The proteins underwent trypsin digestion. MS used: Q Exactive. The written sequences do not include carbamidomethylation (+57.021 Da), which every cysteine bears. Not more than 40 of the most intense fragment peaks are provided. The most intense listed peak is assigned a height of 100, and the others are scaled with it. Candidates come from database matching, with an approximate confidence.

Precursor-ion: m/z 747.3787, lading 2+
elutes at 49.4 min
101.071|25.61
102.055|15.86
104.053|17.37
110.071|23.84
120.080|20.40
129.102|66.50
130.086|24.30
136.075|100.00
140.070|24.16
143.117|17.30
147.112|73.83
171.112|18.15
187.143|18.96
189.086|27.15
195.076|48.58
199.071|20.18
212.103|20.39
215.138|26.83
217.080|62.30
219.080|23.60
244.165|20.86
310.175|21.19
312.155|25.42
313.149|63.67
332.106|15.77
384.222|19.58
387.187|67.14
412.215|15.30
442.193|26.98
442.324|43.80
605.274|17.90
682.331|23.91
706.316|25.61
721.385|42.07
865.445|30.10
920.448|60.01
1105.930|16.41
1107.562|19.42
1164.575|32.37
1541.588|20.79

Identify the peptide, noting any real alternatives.
1. DTIGLEGSPTNVYK (99%)

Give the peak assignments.
imm. Y 136.08; y1 147.11; b4 387.19; y1-H2O 129.10; PTN internal 313.15; b2 217.08; y6 721.39; y11 1164.58; y8 865.45; a2 189.09; TI internal 215.14; b3-H2O 312.16; y1-NH3 130.09; y2 310.18; b2-H2O 199.07; y10 1107.56; TI-CO internal 187.14; IG internal 171.11; IG-CO internal 143.12; imm. E 102.06; PTNV internal 412.22

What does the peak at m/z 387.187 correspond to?
The ion b4 accounts for m/z 387.187: the first 4 residues (DTIG), charge 1+.